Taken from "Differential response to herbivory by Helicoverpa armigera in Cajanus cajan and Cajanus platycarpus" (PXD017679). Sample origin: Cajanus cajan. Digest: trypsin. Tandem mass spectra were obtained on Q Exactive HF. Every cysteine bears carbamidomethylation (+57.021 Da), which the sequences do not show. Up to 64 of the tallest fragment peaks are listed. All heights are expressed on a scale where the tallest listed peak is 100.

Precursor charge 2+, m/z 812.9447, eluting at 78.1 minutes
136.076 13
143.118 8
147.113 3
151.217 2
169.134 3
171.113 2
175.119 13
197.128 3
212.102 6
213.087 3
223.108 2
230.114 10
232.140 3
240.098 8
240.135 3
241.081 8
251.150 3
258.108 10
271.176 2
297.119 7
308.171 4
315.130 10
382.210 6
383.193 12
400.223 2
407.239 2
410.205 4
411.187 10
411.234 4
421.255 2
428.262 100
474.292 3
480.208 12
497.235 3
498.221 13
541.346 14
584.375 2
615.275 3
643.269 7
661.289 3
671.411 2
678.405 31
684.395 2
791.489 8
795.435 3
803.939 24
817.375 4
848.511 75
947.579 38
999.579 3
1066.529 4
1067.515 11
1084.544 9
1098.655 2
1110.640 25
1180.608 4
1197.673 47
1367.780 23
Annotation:
136.076 → imm. Y
143.118 → int(GL-CO)
169.134 → int(PV-CO)
171.113 → int(GL)
175.119 → y_1
197.128 → int(PV)
230.114 → a_2
232.140 → y_2
240.098 → b_2-H2O
241.081 → b_2-NH3
251.150 → int(IH)
258.108 → b_2
297.119 → b_3-H2O
308.171 → int(GIH)
315.130 → b_3
407.239 → int(VGIH)
410.205 → b_4-H2O
411.187 → b_4-NH3
411.234 → y_4-NH3
421.255 → int(GIHI)
428.262 → y_4
474.292 → y_9++
497.235 → b_5-H2O
498.221 → b_5-NH3
541.346 → y_5
661.289 → b_6-NH3
678.405 → y_6
684.395 → y_13++
791.489 → y_7
803.939 → p-H2O++
817.375 → b_8-NH3
848.511 → y_8
947.579 → y_9
1066.529 → b_10-H2O
1067.515 → b_10-NH3
1084.544 → b_10
1110.640 → y_10
1180.608 → b_11-NH3
1197.673 → y_11
1367.780 → y_13
Likeliest peptide: QEGLSYVGIHIPVGR [99%]
Mods: none
Formula: C73H117N21O21
Error: +1.0 ppm
Explained intensity: 88%
Backbone bonds with an ion: 12 of 14
Source protein: Ferredoxin--nitrite reductase, chloroplastic (KK1_046628, A0A151UD23)
Taxon: Cajanus cajan